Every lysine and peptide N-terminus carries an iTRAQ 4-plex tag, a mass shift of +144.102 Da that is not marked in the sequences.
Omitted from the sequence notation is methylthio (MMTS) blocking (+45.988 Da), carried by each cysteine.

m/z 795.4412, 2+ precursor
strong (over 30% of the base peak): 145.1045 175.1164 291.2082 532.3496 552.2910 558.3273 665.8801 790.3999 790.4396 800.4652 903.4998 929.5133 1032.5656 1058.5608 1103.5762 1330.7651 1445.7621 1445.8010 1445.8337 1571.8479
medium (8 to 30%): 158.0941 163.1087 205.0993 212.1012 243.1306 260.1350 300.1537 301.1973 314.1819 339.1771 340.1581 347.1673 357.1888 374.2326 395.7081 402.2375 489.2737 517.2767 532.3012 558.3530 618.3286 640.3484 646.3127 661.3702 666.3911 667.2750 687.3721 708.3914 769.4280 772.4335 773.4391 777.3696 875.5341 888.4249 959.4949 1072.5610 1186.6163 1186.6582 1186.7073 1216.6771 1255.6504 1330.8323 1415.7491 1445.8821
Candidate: DKEELEALQAR - very strong
Error: +0.9 ppm; Explained intensity: 39%; From protein: L-galactono-1,4-lactone dehydrogenase, mitochondrial (GLDH, Q9SU56); Protein positions: 562-572; Organism: Arabidopsis thaliana; Precursor neutral mass: 1588.868 Da; Order not shown by the fragments: Q9-A10
What each peak is: 175.12 -> y1 +R, 558.33 -> y5, 687.37 -> y6 +E, 800.47 -> y7 +L, 929.51 -> y8 +E, 1058.56 -> y9 +E, 1330.77 -> y10 +K, 665.88 -> y10++, 260.14 -> b1 +D, 661.37 -> b3 +KE, 903.50 -> b5 +EL, 1032.57 -> b6 +E, 1103.58 -> b7 +A, 552.29 -> b7++, 1216.68 -> b8 +L, 1415.75 -> b10 +QA, 708.39 -> b10++, 158.09 -> y1-NH3, 357.19 -> y3-NH3

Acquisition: Sampled organism(s): Arabidopsis thaliana. The study searched for proteins downstream of the ubiquitin-conjugating enzyme PHO2 in Arabidopsis roots. It used iTRAQ-labelled quantitative membrane proteomics, comparing wild type and the pho2 mutant under two phosphate growth conditions, with SCX-fractionated replicate sets. Conditions of this sample: material: root; fraction: SCX fraction 48. Digestion: trypsin. Instrument used: TripleTOF 5600.